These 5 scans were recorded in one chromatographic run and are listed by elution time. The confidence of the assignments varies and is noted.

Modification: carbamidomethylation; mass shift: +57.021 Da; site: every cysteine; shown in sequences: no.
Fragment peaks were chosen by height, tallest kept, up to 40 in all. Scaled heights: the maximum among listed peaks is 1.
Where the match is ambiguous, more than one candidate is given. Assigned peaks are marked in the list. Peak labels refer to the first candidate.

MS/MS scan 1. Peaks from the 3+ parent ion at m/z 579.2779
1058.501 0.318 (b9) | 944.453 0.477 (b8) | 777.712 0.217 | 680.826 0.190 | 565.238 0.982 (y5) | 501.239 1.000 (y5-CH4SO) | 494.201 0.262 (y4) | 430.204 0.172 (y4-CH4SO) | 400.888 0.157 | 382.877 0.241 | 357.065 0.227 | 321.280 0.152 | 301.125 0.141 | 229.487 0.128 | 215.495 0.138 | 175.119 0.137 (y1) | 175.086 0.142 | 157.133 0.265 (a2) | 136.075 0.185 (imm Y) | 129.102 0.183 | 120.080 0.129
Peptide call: LANRPNYDNIAM[+15.9949]GDR [fairly confident]
PTMs: oxidation on M12; Theoretical neutral mass: 1734.8108 Da; Precursor neutral mass: 1734.812 Da

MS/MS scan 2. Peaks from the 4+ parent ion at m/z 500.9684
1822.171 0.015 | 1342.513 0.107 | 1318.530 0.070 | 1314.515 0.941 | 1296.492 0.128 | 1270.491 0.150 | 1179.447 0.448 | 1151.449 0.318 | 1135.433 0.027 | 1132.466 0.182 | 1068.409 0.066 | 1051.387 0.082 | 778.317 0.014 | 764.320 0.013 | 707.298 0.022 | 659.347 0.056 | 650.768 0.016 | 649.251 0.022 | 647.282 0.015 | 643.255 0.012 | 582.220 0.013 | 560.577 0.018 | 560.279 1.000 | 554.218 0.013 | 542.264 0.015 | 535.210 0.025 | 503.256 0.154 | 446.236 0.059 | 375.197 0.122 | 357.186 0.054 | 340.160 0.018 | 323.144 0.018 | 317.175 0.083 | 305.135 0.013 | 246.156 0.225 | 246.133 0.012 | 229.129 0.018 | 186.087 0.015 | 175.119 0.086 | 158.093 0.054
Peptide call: none found
Precursor neutral mass: 1999.844 Da

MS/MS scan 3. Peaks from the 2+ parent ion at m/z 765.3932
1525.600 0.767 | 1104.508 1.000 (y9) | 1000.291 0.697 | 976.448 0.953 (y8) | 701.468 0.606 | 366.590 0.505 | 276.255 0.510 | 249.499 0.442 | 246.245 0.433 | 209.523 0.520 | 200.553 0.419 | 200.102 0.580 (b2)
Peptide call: QALIQLNEQSEEK [leaning]
Precursor neutral mass: 1528.772 Da

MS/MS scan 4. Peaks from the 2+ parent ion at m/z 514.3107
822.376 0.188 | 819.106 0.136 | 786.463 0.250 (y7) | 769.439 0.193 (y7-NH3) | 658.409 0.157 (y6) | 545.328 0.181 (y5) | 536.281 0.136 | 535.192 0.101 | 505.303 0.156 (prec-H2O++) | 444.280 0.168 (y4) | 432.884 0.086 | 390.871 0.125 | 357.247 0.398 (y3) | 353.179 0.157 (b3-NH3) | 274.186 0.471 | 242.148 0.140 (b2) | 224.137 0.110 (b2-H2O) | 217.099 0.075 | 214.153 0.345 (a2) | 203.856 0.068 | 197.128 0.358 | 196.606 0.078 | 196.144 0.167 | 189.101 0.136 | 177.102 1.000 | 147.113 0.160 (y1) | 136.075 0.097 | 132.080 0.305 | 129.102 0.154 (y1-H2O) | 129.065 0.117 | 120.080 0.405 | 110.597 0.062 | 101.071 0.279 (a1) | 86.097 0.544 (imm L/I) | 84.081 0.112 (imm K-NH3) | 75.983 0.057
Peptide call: QIQLTSPIK [confident]
PTMs: none; Theoretical neutral mass: 1026.6073 Da; Precursor neutral mass: 1026.607 Da

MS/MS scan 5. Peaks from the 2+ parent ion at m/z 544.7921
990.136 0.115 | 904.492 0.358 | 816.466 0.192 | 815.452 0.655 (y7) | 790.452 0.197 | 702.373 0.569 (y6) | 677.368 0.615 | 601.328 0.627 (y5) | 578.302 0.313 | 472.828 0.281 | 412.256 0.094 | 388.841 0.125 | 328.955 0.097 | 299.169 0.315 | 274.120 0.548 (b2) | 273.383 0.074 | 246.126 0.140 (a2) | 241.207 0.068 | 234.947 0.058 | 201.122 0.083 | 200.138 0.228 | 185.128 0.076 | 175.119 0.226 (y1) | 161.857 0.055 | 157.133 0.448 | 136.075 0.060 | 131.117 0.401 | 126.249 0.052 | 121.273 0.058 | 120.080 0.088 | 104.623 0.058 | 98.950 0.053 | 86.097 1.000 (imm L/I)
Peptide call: LCITPLTDR [fairly confident]
PTMs: only the fixed ones; Theoretical neutral mass: 1087.5696 Da; Precursor neutral mass: 1087.570 Da

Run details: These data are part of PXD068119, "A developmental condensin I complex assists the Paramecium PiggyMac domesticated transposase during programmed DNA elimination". Sample from Paramecium tetraurelia. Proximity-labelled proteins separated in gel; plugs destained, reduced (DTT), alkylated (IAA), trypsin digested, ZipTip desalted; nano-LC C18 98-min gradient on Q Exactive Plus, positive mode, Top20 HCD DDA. Cleaved with trypsin.